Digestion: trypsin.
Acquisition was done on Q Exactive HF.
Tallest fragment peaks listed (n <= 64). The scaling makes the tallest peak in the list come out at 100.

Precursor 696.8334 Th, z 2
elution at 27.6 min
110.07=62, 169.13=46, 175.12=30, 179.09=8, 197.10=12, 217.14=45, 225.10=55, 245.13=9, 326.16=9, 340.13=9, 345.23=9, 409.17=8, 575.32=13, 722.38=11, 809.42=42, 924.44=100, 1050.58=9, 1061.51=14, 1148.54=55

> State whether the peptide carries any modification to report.
No reportable modification.

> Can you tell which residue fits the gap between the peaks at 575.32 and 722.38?
For a gap of 147.06, the match is phenylalanine (F), with residue mass 147.07.

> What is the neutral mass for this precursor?
1391.652 Da, i.e. (m/z − 1.00728) × 2.

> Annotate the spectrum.
175.12 = y1 +R, 345.23 = y3 +VA, 575.32 = y5 +TE, 722.38 = y6 +F, 809.42 = y7 +S, 924.44 = y8 +D, 1061.51 = y9 +H, 1148.54 = y10 +S, 245.13 = b2 +LM, 217.14 = a2, 197.10 = internal SH-CO, 225.10 = internal SH, 340.13 = internal SHD, 110.07 = Imm-H

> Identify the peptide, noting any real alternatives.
{"LMSHDSFTEVAR": "confident, 99%"}

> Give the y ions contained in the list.
y1, y3, y5, y6, y7, y8, y9 and y10.